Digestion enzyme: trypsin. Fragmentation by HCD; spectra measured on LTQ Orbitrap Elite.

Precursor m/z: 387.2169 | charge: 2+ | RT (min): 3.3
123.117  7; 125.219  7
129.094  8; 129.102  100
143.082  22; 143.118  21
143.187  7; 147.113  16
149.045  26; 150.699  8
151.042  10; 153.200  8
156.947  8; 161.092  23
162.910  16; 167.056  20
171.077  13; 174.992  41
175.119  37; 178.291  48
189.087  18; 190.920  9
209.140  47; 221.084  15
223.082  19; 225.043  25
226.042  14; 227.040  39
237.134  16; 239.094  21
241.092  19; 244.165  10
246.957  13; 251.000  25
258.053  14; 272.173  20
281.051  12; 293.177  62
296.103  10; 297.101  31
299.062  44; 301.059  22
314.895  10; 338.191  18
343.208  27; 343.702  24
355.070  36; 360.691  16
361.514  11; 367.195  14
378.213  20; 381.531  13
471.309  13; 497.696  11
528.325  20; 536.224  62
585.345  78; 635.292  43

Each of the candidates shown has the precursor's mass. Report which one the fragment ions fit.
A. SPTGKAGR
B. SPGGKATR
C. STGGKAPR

C, sequence STGGKAPR. Count of matched b and y ions: 2 for A, 2 for B and 9 for C.

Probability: 99%
Interpreted peaks:
161.092,a2
171.077,b2-H2O
175.119,y1
189.087,b2
272.173,y2
293.177,y6^2
343.208,y3
343.702,y7^2
378.213,p-H2O^2
471.309,y4
528.325,y5
585.345,y6